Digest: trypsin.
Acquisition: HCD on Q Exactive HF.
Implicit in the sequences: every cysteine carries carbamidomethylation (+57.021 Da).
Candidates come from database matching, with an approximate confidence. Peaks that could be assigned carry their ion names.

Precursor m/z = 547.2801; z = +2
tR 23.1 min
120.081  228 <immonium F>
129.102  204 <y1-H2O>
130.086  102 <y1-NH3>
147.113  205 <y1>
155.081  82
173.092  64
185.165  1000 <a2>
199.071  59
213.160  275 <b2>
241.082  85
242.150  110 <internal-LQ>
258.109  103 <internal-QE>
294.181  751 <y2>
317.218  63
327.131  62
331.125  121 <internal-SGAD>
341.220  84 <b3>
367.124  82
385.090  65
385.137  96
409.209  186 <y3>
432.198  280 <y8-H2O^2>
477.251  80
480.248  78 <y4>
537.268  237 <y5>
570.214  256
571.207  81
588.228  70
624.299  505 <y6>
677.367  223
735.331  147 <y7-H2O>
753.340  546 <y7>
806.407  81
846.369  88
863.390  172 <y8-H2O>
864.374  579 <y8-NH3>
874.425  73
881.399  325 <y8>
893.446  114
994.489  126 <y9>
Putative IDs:
1. VLQESGADFK	0.99
Modified residues: none | Elemental formula: C48H76N12O17 | Calculated monoisotopic mass: 1092.5451 Da | Mass error: +0.5 ppm | Explained intensity: 79% | Bonds covered: 9 of 9 | Measured neutral mass: 1092.546 Da